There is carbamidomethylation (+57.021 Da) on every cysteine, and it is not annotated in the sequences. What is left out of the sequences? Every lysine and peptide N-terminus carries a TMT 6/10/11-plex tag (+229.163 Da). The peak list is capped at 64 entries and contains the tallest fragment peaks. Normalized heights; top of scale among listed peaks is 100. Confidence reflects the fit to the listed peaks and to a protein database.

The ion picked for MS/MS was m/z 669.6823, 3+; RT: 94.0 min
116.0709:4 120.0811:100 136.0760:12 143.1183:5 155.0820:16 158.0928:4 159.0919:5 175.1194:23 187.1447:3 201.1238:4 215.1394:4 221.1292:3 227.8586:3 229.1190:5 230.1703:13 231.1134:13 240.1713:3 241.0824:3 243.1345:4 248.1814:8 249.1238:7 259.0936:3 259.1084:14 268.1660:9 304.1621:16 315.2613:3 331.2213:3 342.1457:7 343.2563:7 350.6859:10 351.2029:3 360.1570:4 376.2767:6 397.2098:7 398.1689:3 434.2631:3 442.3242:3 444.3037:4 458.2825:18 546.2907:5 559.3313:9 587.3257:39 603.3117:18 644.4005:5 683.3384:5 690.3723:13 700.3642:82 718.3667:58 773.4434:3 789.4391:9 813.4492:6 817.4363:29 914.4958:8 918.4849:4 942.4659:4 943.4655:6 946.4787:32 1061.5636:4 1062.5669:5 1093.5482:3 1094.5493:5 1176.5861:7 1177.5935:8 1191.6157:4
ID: LDEMVEFTLPGLEER
Reliability: 99%
Modified residues: only the fixed ones; Elemental formula: C86[13C]4H144N19[15N]O29S; Explained intensity: 85%; Bonds covered: 13 of 14; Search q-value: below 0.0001; Protein: ATPase family AAA domain-containing protein 3A homolog (bor, Q9VEX6); Taxon: Drosophila melanogaster; Order not fixed by the main ion series: L12-E13
Labelled peaks:
mz,ion
175.12,y1
304.16,y2
546.29,y4
603.31,y5
700.36,y6
350.69,y6^2
813.45,y7
914.50,y8
1061.56,y9
343.26,b1
458.28,b2
587.33,b3
718.37,b4
817.44,b5
946.48,b6
1093.55,b7
158.09,y1-NH3
683.34,y6-NH3
1176.59,b8-H2O
315.26,a1
559.33,a3
690.37,a4
789.44,a5
918.48,a6
155.08,int PG
187.14,int TL-CO
201.12,int VE-CO
215.14,int TL
221.13,int FT-CO
229.12,int VE
231.11,int FT-H2O
241.08,int EE-H2O
243.13,int LE
249.12,int FT
259.09,int EE
268.17,int LPG
360.16,int EMV
397.21,int PGLE
120.08,immonium F
230.17,cleaved tag
1062.57,y9 M+1
1177.59,b8-H2O M+1

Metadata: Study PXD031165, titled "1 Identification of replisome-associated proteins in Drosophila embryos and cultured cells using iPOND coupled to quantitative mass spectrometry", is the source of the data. Species: Drosophila melanogaster. Experimental condition: extract: iPOND streptavidin pull-down of EdU-labelled nascent chromatin; multiplexed conditions: EdU pulse and thymidine chase replicates. Cleavage enzyme: trypsin. Fragmentation = HCD.